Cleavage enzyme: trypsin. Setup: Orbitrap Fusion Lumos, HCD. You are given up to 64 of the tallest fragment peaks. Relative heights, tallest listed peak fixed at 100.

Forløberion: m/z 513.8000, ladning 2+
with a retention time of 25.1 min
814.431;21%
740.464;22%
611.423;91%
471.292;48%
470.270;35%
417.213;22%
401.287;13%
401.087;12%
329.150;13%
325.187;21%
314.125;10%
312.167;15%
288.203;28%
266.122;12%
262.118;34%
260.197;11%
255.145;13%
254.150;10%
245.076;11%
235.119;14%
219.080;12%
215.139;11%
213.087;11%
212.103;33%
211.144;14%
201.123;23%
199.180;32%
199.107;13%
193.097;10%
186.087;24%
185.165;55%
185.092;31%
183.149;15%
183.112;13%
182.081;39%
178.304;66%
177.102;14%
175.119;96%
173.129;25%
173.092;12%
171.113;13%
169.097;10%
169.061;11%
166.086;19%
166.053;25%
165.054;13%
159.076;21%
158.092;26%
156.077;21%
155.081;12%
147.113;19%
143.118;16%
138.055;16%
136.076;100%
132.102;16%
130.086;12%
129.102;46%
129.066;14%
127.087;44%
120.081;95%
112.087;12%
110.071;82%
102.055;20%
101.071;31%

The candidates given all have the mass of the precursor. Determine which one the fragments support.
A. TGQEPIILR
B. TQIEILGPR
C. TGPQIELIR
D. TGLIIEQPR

The answer is A, TGQEPIILR. Matched b and y ions by option: 6 for A, 1 for B, 4 for C and 2 for D.

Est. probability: 99%
Matched peaks:
  101.071 Imm-Q
  102.055 Imm-E
  112.087 Imm-R-17
  158.092 y1-17
  159.076 b2
  175.119 y1
  288.203 y2
  401.287 y3
  611.423 y5
  740.464 y6